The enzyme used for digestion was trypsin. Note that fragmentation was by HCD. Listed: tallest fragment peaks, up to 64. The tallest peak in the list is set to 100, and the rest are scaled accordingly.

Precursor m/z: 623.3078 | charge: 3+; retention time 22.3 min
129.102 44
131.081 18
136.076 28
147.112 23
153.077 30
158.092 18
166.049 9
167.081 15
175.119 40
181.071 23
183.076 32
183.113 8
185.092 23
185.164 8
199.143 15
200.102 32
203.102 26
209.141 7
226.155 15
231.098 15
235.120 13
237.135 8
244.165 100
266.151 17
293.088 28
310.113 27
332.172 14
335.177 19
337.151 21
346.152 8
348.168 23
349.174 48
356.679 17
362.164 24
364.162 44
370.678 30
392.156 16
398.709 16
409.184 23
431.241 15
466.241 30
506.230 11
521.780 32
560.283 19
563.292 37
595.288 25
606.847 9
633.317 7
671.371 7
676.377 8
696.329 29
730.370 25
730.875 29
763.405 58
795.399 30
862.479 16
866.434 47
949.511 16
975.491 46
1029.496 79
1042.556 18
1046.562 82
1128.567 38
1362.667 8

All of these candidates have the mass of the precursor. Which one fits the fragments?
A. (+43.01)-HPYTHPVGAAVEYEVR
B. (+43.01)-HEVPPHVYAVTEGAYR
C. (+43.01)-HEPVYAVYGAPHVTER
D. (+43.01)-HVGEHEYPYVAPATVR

B, i.e. (+43.01)-HEVPPHVYAVTEGAYR. Totals of matched b and y ions: 3 for A, 16 for B, 9 for C and 2 for D.

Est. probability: 99%
Peaks accounted for: 136.076 is imm(Y) | 153.077 is a1 | 158.092 is y1-17 | 175.119 is y1 | 181.071 is b1 | 310.113 is b2 | 332.172 is PPH internal | 370.678 is b6^2 | 409.184 is b3 | 431.241 is VPPH internal | 466.241 is y4 | 506.230 is b4 | 595.288 is y5 | 633.317 is y11^2 | 696.329 is y6 | 730.370 is y13^2 | 730.875 is y13^2 isotope | 795.399 is y7 | 866.434 is y8 | 1029.496 is y9 | 1128.567 is y10 | 1362.667 is y12